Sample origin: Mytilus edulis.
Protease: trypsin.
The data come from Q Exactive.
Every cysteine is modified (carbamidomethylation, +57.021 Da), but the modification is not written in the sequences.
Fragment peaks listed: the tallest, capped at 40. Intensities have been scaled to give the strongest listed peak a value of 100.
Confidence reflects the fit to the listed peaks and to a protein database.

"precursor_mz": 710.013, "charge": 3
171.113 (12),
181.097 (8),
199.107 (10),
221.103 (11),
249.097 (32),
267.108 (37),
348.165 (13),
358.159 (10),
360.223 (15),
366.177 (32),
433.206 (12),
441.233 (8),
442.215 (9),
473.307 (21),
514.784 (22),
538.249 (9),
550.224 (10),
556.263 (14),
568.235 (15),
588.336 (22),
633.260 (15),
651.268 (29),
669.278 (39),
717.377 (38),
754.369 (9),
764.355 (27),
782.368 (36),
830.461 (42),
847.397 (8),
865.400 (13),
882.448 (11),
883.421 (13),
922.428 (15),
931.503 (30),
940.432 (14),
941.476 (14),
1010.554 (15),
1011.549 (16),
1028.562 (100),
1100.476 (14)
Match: EHVSDTLTGCPTLEDLNVK [confident]
Calculated mass: 2127.0154 Da | Intensity explained: 92% | Cleavages seen: 14 of 18 | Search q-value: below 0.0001 | Protein match: NADH dehydrogenase [ubiquinone] 1 alpha subcomplex subunit 9, mitochondrial (MEDL_16880, A0A8S3R5Y8) | Protein's organism: Mytilus edulis | Residues the ladder does not order: E1-H2, S4-D5, N17-K19
Labelled peaks: {"360.223": "y3", "473.307": "y4", "588.336": "y5", "717.377": "y6", "830.461": "y7", "931.503": "y8", "1028.562": "y9", "514.784": "y9^2", "267.108": "b2", "366.177": "b3", "568.235": "b5", "669.278": "b6", "782.368": "b7", "883.421": "b8", "442.215": "b8^2", "940.432": "b9", "1100.476": "b10", "1010.554": "y9-H2O", "249.097": "b2-H2O", "348.165": "b3-H2O", "550.224": "b5-H2O", "651.268": "b6-H2O", "764.355": "b7-H2O", "865.400": "b8-H2O", "433.206": "b8-H2O^2", "922.428": "b9-H2O", "754.369": "a7", "171.113": "internal PT-CO", "181.097": "internal PT-H2O", "199.107": "internal PT", "358.159": "internal LED", "441.233": "internal PTLE", "556.263": "internal PTLED", "1011.549": "y9-H2O+i"}